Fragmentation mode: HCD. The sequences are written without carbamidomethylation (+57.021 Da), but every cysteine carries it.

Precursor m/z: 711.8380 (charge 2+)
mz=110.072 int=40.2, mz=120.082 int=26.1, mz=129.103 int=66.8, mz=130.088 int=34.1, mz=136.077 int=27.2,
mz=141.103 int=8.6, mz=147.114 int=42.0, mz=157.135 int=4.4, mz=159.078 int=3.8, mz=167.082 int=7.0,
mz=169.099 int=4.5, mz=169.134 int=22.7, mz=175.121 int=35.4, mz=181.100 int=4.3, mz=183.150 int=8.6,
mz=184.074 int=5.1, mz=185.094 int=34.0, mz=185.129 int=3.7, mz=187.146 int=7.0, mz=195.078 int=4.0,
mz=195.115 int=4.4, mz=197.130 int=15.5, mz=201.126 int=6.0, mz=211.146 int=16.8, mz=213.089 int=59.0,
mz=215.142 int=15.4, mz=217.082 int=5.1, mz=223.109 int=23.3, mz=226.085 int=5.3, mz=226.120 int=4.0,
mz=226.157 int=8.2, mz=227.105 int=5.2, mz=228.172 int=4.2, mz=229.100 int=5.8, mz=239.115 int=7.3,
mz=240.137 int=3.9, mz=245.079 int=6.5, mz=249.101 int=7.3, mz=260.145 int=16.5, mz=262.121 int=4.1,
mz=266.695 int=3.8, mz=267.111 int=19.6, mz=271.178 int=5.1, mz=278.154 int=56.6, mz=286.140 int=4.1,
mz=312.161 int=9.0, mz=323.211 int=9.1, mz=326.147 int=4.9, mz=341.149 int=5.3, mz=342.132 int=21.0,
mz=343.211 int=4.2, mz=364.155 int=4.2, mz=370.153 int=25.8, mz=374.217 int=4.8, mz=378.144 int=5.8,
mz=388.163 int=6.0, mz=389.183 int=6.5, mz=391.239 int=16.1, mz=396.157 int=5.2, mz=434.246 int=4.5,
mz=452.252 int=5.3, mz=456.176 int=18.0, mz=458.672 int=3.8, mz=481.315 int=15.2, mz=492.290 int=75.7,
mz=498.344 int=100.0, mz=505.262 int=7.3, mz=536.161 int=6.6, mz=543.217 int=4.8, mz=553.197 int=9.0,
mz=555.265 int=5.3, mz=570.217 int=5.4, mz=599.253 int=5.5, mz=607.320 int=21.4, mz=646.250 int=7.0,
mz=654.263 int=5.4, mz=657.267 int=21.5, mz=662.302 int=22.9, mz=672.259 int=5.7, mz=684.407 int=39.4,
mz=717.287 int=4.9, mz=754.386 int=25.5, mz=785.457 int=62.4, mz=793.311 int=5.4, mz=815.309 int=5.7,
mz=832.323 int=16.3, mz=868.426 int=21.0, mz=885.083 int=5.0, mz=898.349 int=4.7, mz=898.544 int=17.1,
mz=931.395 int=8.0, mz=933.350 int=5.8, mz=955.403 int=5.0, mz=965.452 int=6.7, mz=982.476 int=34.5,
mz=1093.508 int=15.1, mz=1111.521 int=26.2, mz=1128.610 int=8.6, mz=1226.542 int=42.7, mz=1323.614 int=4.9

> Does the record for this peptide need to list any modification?
No, nothing to report.

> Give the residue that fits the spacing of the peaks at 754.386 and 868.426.
Measured gap 114.040 versus residue mass 114.043: a match to asparagine (N).

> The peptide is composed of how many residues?
Residues: 12.

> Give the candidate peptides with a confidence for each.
{"VPDENNFDTLMK": "confident, 99%"}

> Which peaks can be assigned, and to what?
  120.082 F immonium
  129.103 y1-H2O
  130.088 y1-NH3
  147.114 y1
  169.134 a2
  197.130 b2
  260.145 y2-H2O
  278.154 y2
  312.161 b3
  342.132 internal-PDE
  364.155 internal-FDT
  374.217 y3-NH3
  391.239 y3
  456.176 internal-PDEN
  492.290 y4
  570.217 internal-PDENN
  607.320 y5
  662.302 y11++
  717.287 internal-PDENNF
  754.386 y6
  868.426 y7
  931.395 b8
  965.452 y8-NH3
  982.476 y8
  1093.508 y9-H2O
  1111.521 y9
  1226.542 y10
  1323.614 y11

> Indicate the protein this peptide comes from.
Tectonic-1 (TCTN1, Q2MV58), residues 169 to 180.

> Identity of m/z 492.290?
m/z 492.290, ion y4, the last 4 residues (TLMK), charge 1+.

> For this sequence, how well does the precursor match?
Calculated m/z 711.8321 implies an error of +8.3 ppm.

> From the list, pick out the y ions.
y1, y2, y3, y4, y5, y6, y7, y8, y9, y10 and y11.